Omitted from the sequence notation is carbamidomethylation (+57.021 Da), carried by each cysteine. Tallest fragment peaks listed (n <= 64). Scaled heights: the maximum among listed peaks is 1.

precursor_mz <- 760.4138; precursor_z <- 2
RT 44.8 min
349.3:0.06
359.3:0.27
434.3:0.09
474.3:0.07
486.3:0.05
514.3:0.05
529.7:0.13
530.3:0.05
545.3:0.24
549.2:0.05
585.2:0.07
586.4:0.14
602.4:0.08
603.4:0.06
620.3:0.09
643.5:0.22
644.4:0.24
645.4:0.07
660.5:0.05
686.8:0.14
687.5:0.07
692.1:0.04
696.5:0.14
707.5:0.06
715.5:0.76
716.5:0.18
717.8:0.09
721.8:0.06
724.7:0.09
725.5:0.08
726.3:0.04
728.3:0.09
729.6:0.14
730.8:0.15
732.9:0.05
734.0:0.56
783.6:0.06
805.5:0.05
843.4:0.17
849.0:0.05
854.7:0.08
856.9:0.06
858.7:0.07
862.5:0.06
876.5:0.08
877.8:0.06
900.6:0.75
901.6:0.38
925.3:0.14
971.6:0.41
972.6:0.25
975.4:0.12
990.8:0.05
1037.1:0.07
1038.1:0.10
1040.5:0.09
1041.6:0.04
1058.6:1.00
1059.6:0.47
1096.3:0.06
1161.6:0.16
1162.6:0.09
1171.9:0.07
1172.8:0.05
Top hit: FSNISAGKAVADAIR
Certainty: 0.99
Other candidates: none in contention
Molecular formula: C66H110N20O21; Calculated mass: 1518.8154 Da; Mass error: -1.6 ppm; Bonds covered: 12 of 14
Fragment ions: b3 at 349.3 | y3 at 359.3 | a4 at 434.3 | y4 at 474.3 | y10^2 at 486.3 | y5 at 545.3 | b5 at 549.2 | y12^2 at 586.4 | b6-H2O at 602.4 | b6 at 620.3 | y13^2 at 643.5 | y6 at 644.4 | y6 iso1 at 645.4 | y14^2 at 686.8 | y7 at 715.5 | y7 iso1 at 716.5 | b8 at 805.5 | y8 at 843.4 | b9 at 876.5 | y9 at 900.6 | y9 iso1 at 901.6 | y10 at 971.6 | y10 iso1 at 972.6 | y11 at 1058.6 | y11 iso1 at 1059.6 | b12 at 1161.6 | b12 iso1 at 1162.6

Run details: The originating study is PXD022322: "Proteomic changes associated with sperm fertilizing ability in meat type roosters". Biological source: Gallus gallus. Sample conditions: material: spermatozoa. Enzyme used for proteolysis: trypsin. Data acquired on LTQ Orbitrap Velos. Fragment m/z values are accurate only to about 0.5.